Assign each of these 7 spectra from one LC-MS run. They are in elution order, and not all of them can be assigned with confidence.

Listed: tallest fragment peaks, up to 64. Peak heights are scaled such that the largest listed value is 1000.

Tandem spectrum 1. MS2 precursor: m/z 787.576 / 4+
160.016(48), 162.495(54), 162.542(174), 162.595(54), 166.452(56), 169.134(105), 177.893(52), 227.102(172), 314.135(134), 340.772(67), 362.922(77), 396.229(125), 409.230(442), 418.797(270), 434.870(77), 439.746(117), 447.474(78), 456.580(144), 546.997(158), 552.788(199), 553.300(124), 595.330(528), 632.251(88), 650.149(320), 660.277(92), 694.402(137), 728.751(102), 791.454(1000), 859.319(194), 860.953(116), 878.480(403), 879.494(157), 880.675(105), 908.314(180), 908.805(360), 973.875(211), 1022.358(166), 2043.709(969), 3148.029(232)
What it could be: {"ANNPDHSTHS[+79.9663]DAEEDDIDPESPVSVPHR": "very low", "ANNPDHS[+79.9663]THSDAEEDDIDPESPVSVPHR": "very low", "ANNPDHST[+79.9663]HSDAEEDDIDPESPVSVPHR": "very low"}
Too few site-determining ions to place the modification firmly.
Protein match: Mitogen-activated protein kinase kinase kinase kinase (map4k3b, A0A6P6R991)
Annotation, taking the likeliest candidate: 227.10 is internal PE, 314.14 is internal PES, 396.23 is y7++, 409.23 is y3, 439.75 is y8++, 552.79 is y10++, 595.33 is y5, 632.25 is b6-NH3, 694.40 is y6, 728.75 is b13++, 791.45 is y7, 859.32 is b16-H3PO4++, 878.48 is y8, 880.68 is b24+++, 908.31 is b16++, 1022.36 is b18++, 2043.71 is b18

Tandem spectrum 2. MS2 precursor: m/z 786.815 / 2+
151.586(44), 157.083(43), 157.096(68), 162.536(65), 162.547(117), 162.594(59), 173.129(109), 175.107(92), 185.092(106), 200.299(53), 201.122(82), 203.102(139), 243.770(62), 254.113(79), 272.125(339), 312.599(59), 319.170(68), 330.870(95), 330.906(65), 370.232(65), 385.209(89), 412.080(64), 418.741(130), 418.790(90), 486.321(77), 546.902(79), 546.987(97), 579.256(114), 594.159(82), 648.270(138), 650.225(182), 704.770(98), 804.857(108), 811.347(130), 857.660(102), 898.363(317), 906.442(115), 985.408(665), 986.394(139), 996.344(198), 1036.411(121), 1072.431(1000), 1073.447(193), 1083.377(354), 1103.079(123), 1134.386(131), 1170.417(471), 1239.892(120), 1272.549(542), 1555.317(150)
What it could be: {"TTSLSSSYS[+79.9663]MEGSR": "very high"}
Theoretical neutral mass: 1571.6175 Da
Share of listed intensity explained: 62%
Cleavages seen: 6 of 13
Protein match: Protein NDRG2 (LOC113041674, A0A6P6J6Y2)
Annotation: 173.13 is internal SL-CO, 175.11 is a2, 185.09 is b2-H2O, 201.12 is internal SL, 203.10 is b2, 272.13 is b3-H2O, 319.17 is y3, 385.21 is b4-H2O, 579.26 is y5, 648.27 is y6-H3PO4, 811.35 is y7-H3PO4, 898.36 is y8-H3PO4, 985.41 is y9-H3PO4, 996.34 is y8, 1072.43 is y10-H3PO4, 1083.38 is y9, 1170.42 is y10, 1272.55 is y12-H3PO4

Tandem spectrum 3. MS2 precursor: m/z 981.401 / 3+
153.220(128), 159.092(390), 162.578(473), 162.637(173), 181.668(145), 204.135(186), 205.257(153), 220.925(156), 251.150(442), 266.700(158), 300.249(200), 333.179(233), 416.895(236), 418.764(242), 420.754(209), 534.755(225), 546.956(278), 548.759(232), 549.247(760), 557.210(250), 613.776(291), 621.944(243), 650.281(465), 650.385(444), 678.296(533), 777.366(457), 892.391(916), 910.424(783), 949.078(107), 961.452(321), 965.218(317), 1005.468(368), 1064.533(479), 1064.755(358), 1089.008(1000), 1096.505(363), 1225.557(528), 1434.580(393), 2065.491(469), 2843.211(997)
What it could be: {"LHKTEDGEWEWS[+79.9663]DDELDVESEEGK": "high"}
Theoretical neutral mass: 2941.1815 Da
Share of listed intensity explained: 41%
Cleavages seen: 11 of 23
Protein match: non-specific serine/threonine protein kinase (LOC113045871, A0A6P6JR82)
Annotation: 159.09 is imm W, 204.14 is y2, 251.15 is b2, 333.18 is y3, 548.76 is b9++, 549.25 is y5, 678.30 is y6, 777.37 is y7, 892.39 is y8, 910.42 is b8, 1005.47 is y9, 1096.51 is b9, 1225.56 is b10

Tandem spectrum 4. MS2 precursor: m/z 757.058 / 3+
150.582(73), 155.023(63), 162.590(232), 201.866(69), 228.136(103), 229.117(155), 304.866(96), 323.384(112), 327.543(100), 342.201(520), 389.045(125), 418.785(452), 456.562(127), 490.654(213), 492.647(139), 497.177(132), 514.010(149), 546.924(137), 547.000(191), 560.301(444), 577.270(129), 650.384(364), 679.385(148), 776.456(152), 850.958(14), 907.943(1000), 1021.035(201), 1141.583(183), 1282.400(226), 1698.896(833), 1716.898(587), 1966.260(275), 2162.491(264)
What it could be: {"LDLIPLRPTNPPGASS[+79.9663]PGATSK": "low", "LDLIPLRPTNPPGAS[+79.9663]SPGATSK": "very low"}
Too few site-determining ions to place the modification firmly.
Annotation, taking the likeliest candidate: 229.12 is b2, 342.20 is b3, 560.30 is y6, 679.39 is internal PLRPTN, 907.94 is y18++, 1021.04 is y20++, 1716.90 is y18-H3PO4

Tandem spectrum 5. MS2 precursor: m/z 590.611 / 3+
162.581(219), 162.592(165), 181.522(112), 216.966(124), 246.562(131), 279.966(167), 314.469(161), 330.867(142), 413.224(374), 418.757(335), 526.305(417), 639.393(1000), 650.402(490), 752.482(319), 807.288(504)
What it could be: {"S[+79.9663]RPAS[+79.9663]MDLLLLHTR": "high"}
Theoretical neutral mass: 1768.8097 Da
Share of listed intensity explained: 56%
Cleavages seen: 4 of 13
Annotation: 413.22 is y3, 526.31 is y4, 639.39 is y5, 752.48 is y6, 807.29 is b7-H3PO4

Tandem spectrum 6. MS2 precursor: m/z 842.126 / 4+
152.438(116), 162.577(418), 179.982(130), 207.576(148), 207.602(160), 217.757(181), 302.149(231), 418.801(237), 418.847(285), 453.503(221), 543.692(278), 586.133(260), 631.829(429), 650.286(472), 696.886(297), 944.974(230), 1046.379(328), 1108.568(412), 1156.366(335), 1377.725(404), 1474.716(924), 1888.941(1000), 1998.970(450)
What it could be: {"GGWHS[+79.9663]QEEYPPEPGFLPDGPPLSEHELQR": "low", "GGWHSQEEY[+79.9663]PPEPGFLPDGPPLSEHELQR": "very low"}
Too few site-determining ions to place the modification firmly.
Annotation, taking the likeliest candidate: 302.15 is internal PGF, 631.83 is y11++, 944.97 is y17++, 1108.57 is y9, 1474.72 is y13, 1888.94 is y17

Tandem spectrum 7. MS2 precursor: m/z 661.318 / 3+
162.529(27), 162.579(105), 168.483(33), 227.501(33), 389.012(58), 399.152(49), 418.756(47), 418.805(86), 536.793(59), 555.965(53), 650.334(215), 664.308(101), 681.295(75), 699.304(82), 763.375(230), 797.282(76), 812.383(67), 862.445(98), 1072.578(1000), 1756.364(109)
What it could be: {"T[+79.9663]QSSGQQIPLVVESC[+57.0215]IR": "low", "TQSS[+79.9663]GQQIPLVVESC[+57.0215]IR": "very low", "TQS[+79.9663]SGQQIPLVVESC[+57.0215]IR": "very low"}
Too few site-determining ions to place the modification firmly.
Protein match: SLIT-ROBO Rho GTPase-activating protein 3-like isoform X3 (LOC113069112, A0A6P6MMC6)
Annotation, taking the likeliest candidate: 536.79 is y9++, 664.31 is y5, 699.30 is b7-H3PO4, 763.38 is y6, 797.28 is b7, 812.38 is b8-H3PO4, 862.45 is y7, 1072.58 is y9

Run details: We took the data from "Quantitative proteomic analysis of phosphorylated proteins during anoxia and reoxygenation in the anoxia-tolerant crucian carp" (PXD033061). The specimen is from Carassius carassius. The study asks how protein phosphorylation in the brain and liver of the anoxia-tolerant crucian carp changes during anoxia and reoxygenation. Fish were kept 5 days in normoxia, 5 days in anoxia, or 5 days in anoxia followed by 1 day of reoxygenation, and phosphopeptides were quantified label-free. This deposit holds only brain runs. The sample: material: brain; extract: phosphopeptides (TiO2 enrichment). The proteins underwent trypsin digestion. The measurements were made on Q Exactive.